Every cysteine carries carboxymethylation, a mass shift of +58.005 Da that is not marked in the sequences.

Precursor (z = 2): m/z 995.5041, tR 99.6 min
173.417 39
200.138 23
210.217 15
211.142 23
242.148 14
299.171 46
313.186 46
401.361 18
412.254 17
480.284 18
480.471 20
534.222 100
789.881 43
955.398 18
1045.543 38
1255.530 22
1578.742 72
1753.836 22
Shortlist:
  AIGAVPLIQGEYMIPCEK [strong, 90%]
Mods: only the fixed ones; Bonds covered: 5 of 17; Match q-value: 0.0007; Source protein: Cathepsin D (CTSD, P07339); Species: Homo sapiens; Neutral mass: 1988.994 Da; Order not fixed by the main ion series: A1-G3, P6-I8, Q9-I14, P15-K18
Identified fragments: {"y4": 534.222, "y10": 1255.530, "y13": 1578.742, "y13(2+)": 789.881, "b3": 242.148, "b4": 313.186, "b5": 412.254, "int PL": 211.142, "int IQG": 299.171}

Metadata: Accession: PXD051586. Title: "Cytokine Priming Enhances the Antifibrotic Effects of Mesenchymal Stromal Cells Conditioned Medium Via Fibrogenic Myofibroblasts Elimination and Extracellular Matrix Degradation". The sample material stems from Homo sapiens. Sample details: strain: adipose-derived mesenchymal stromal cells; material: conditioned medium; treatment: none (resting); extract: proteins retained on 3 kDa filter. Peptides were produced with trypsin as the protease. Acquired on Orbitrap Fusion.